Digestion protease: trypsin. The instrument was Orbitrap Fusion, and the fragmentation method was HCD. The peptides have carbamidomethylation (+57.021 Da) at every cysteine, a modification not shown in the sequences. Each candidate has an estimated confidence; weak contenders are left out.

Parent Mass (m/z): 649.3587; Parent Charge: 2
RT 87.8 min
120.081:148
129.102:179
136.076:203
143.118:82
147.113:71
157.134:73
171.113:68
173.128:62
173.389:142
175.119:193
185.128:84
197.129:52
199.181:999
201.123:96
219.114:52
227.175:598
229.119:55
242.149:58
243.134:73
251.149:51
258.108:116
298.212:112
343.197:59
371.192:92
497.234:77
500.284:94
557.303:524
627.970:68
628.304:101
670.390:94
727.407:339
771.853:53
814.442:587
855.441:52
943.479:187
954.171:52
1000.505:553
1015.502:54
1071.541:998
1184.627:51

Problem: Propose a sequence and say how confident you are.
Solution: LLAGESGIGPIDR
Confidence in the match: confident, 99%
Competing matches: none in contention

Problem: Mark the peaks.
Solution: int GI-CO 143.118, int LA-CO 157.134, int GI 171.113, y1 175.119, int LA 185.128, a2 199.181, int ID-CO 201.123, b2 227.175, int ID 229.119, int LAG 242.149, int AGE 258.108, b3 298.212, int LAGE 371.192, y4 500.284, y5 557.303, y6 670.390, y7 727.407, y8 814.442, y9 943.479, y10 1000.505, y11 1071.541, y12 1184.627

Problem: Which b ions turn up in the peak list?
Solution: b2 and b3.

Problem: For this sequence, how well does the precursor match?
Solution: Referenced to the computed m/z of 649.3592, the error is -0.7 ppm.

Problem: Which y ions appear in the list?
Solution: y1, y4, y5, y6, y7, y8, y9, y10, y11 and y12.